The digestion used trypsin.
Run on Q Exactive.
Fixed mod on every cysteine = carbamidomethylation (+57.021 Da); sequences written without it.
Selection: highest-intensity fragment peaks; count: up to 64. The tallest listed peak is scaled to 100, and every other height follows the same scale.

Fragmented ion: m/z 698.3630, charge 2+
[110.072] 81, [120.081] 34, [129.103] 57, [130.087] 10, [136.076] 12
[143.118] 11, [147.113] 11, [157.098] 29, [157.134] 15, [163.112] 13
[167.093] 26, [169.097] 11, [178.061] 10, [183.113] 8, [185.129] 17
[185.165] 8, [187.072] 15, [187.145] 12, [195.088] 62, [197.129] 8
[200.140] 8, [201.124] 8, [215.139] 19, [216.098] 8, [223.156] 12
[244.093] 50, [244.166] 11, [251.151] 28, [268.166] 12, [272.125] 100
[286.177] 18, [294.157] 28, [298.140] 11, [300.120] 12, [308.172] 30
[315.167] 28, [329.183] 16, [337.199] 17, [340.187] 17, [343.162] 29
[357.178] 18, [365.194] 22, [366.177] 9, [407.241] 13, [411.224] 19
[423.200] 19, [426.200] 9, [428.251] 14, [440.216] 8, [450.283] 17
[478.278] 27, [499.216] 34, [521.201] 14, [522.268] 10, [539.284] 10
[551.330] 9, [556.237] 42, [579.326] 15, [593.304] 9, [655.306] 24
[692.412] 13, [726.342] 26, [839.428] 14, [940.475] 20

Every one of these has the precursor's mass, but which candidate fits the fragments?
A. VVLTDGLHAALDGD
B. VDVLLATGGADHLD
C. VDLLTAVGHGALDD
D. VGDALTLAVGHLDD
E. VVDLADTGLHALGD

Choice D (VGDALTLAVGHLDD). Count of matched b and y ions: 0 for A, 1 for B, 0 for C, 9 for D and 0 for E.

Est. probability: 0.99
Annotation:
110.072	immonium H
129.103	a2
157.098	b2
244.093	internal GDA
268.166	internal ALT-H2O
272.125	b3
286.177	internal ALT
294.157	internal VGH
308.172	internal GHL
315.167	a4
343.162	b4
357.178	internal GDAL
365.194	internal AVGH
366.177	internal HLD
407.241	internal VGHL
423.200	internal GHLD
499.216	y4
539.284	b6-H2O
556.237	y5
655.306	y6
726.342	y7
839.428	y8
940.475	y9